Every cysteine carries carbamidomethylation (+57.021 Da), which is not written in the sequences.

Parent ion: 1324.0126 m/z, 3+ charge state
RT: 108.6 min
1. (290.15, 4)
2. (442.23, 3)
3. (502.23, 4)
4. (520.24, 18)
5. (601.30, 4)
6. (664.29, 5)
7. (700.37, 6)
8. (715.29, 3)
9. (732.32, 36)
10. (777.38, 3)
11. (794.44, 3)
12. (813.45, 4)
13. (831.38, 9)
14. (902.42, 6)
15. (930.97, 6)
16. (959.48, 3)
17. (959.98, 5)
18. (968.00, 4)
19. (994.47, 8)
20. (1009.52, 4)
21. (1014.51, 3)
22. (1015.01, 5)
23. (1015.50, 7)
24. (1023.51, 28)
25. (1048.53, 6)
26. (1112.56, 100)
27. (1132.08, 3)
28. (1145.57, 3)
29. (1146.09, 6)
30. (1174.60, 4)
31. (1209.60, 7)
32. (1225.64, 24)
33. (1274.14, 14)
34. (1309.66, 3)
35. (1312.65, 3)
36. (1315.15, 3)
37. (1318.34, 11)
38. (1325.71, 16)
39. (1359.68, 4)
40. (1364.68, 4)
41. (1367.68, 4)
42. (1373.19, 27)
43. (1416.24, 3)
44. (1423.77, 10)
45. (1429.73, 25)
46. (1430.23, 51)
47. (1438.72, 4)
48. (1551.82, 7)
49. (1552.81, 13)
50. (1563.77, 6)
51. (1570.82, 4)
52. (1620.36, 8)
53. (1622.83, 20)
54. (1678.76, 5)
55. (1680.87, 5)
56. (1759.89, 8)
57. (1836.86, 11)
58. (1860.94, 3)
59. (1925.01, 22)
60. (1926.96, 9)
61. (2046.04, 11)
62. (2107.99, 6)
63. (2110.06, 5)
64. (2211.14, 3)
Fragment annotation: 290.15 -> y2, 502.23 -> y4-H2O, 520.24 -> y4, 601.30 -> internal PFQEV, 700.37 -> internal PFQEVV, 715.29 -> y6-NH3, 732.32 -> y6, 831.38 -> y7, 902.42 -> y8, 930.97 -> b16²⁺, 959.48 -> b17²⁺, 959.98 -> b17²⁺ isotope, 994.47 -> b8, 1014.51 -> b18-H2O²⁺, 1015.01 -> b18-NH3²⁺, 1015.50 -> y9, 1023.51 -> b18²⁺, 1112.56 -> y10, 1145.57 -> b20²⁺, 1174.60 -> y21²⁺, 1209.60 -> b21²⁺, 1225.64 -> y11, 1274.14 -> b22²⁺, 1315.15 -> b23-NH3²⁺, 1318.34 -> precursor-NH3³⁺, 1364.68 -> b24-NH3²⁺, 1367.68 -> b11, 1373.19 -> b24²⁺, 1423.77 -> y13, 1429.73 -> b25²⁺, 1430.23 -> b25²⁺ isotope, 1438.72 -> b12, 1551.82 -> b13, 1552.81 -> y14, 1622.83 -> b14, 1680.87 -> y15, 1759.89 -> b15, 1860.94 -> b16, 1925.01 -> y17, 2046.04 -> b18, 2110.06 -> y19, 2211.14 -> y20
Possible sequences:
1) NYSSWSLRPYLALAHTGQPFQEVVIPLAVPDTEDR (0.99)
Chemical formula: C181H273N47O54 | Backbone bonds with an ion: 20 of 34 | Organism: Myxococcus xanthus | Precursor neutral mass: 3969.016 Da

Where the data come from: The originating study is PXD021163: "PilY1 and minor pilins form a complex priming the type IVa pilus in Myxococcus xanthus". The sample was sourced from Myxococcus xanthus DK 1622. The digesting enzyme was trypsin. What were the spectra measured on? Q Exactive.